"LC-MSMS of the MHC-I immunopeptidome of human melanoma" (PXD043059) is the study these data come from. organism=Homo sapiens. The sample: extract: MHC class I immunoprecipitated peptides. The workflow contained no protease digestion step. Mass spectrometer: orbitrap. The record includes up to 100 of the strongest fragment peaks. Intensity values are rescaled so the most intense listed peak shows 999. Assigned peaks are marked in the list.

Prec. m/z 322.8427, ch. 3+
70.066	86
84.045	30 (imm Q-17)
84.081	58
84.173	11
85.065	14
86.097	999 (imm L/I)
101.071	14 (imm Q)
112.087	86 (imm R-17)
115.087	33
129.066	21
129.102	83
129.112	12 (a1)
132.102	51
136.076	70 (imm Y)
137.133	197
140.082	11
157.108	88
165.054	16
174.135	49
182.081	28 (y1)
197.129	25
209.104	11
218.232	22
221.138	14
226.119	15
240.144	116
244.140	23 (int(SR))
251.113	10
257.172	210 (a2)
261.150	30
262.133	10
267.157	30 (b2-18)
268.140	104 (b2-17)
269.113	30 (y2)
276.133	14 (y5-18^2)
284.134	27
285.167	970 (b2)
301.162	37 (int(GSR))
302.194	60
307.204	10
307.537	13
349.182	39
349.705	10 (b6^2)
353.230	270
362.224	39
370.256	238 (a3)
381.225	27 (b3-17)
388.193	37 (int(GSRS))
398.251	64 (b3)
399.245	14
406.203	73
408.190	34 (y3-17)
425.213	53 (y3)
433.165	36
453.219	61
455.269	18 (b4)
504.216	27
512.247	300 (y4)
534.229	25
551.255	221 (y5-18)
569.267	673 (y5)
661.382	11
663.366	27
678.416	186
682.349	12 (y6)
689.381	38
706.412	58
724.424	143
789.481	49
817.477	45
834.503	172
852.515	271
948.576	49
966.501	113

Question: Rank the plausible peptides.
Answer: RQIGSRSY
Estimated confidence: 0.99

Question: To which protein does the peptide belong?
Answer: RNA-binding protein FXR1 (FXR1, P51114), residues 376 to 383.

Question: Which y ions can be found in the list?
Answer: y1, y2, y3, y4, y5 and y6.

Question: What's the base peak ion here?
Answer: Peak at m/z 86.097, assigned imm L/I: the immonium ion of leucine or isoleucine.

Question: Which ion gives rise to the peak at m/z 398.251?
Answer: Ion b3 is the peak at m/z 398.251: the first 3 residues (RQI), charge 1+.